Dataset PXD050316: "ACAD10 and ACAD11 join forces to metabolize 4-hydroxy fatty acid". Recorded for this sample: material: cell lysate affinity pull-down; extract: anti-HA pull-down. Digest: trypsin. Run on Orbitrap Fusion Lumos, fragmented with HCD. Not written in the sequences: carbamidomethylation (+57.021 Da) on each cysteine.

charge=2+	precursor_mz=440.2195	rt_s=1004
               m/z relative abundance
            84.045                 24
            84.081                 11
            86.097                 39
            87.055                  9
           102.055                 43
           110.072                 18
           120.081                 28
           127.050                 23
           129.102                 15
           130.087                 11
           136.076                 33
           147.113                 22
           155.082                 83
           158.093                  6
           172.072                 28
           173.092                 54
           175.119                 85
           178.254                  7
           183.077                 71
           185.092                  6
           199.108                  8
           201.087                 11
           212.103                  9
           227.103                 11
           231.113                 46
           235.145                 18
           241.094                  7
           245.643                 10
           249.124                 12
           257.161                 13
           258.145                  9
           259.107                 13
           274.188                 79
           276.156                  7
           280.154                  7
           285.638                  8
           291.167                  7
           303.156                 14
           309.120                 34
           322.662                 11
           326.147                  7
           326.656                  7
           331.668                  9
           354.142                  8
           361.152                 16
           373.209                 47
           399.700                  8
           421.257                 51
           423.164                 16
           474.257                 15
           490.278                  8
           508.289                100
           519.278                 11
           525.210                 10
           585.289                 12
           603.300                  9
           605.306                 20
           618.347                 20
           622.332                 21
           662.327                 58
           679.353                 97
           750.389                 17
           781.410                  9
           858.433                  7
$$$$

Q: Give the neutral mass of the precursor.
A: Evaluating 2 × (m/z − 1.00728) gives 878.424 Da.

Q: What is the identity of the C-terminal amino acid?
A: Arginine, symbol R.

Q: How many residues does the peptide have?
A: 8 residues.

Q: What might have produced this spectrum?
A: EAGNSFVR
Est. probability: 99%
Other possibilities: -

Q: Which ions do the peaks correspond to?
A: y1 +R (175.119), y2 +V (274.188), y3 +F (421.257), y4 +S (508.289), y5 +N (622.332), y6 +G (679.353), y7 +A (750.389), b2 +EA (201.087), y1-NH3 (158.093), y2-NH3 (257.161), y4-H2O (490.278), y4-H2O++ (245.643), y5-NH3 (605.306), y5-NH3++ (303.156), y6-NH3 (662.327), y6-NH3++ (331.668), b2-H2O (183.077), b4-H2O (354.142), a1 (102.055), a2 (173.092), int GN (172.072), E-H2O immonium (84.045), N immonium (87.055), F immonium (120.081)

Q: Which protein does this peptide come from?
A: 1-phosphatidylinositol 4,5-bisphosphate phosphodiesterase delta-3 (PLCD3, Q8N3E9), residues 569 to 576.

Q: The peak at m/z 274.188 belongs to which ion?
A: Assignment for m/z 274.188: y2, i.e. the last 2 residues (VR), charge 1+.

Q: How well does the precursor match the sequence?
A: The deviation from the calculated m/z of 440.2196 is -0.2 ppm.